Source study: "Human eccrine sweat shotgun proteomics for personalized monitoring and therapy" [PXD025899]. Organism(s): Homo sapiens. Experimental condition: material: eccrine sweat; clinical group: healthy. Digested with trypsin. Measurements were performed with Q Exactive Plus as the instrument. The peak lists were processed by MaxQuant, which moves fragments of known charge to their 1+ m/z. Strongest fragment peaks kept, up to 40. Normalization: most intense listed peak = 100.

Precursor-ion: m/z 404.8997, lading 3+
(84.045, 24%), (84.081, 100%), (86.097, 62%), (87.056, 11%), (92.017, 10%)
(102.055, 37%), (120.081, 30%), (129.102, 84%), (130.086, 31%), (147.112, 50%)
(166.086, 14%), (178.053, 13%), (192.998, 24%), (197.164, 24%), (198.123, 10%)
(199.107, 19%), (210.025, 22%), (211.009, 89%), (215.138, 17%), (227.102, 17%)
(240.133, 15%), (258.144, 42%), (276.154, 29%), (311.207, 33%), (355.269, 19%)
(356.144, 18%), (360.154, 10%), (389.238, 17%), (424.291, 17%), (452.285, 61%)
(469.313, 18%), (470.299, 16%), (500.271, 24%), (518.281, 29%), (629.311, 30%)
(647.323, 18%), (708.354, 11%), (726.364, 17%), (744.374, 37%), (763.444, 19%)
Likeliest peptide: KILNPEEIEK
Confidence: 99%
Modified residues: none | Calculated mass: 1211.6762 Da | Precursor mass error: +0.9 ppm | Cleavages seen: 7 of 9 | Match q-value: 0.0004 | Organism: Homo sapiens | Termini: one end was not made by the enzyme
Annotated peaks: 84.045 is imm(E-H2O), 84.081 is imm(K-NH3), 86.097 is imm(L/I), 87.056 is imm(N), 102.055 is imm(E), 129.102 is y1-H2O, 130.086 is y1-NH3, 147.112 is y1, 199.107 is int(PE-CO), 227.102 is int(PE), 258.144 is y2-H2O, 276.154 is y2, 355.269 is b3, 356.144 is int(PEE), 389.238 is y3, 452.285 is b4-NH3, 469.313 is b4, 500.271 is y4-H2O, 518.281 is y4, 629.311 is y5-H2O, 647.323 is y5, 726.364 is y6-H2O, 744.374 is y6